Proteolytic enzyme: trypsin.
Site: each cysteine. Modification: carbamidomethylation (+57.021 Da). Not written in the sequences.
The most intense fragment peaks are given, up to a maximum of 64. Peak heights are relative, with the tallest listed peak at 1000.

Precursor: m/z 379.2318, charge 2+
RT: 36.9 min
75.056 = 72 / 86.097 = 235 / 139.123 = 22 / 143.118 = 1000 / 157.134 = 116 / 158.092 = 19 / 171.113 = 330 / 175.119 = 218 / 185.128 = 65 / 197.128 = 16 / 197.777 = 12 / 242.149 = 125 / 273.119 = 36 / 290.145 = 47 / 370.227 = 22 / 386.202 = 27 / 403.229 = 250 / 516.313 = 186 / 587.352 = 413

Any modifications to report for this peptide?
No, none.

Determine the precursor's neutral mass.
Multiplying (m/z − 1.00728) by 2 gives a neutral mass of 756.449 Da.

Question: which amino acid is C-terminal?
That is arginine (R).

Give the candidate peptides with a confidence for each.
* LGAILDR, probability 90%
* IGAILDR, probability 5%

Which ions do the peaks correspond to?
175.119 y1
290.145 y2
403.229 y3
516.313 y4
587.352 y5
171.113 b2
242.149 b3
158.092 y1-NH3
273.119 y2-NH3
386.202 y3-NH3
143.118 a2
370.227 precursor-H2O^2+
157.134 int. AI-CO
185.128 int. AI
86.097 Imm-L/I

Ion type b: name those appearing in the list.
b2 and b3.

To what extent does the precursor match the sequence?
The calculated m/z comes out at 379.2320, for an error of -0.4 ppm.

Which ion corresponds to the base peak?
The ion observed at m/z 143.118 is a2. It represents the first 2 residues (LG), charge 1+, minus CO.

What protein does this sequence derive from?
AMP-dependent synthetase/ligase domain-containing protein (SMACR_06058, A0A8S8ZJX8), residues 87 to 93 (not unique: other genes encoding it, 1).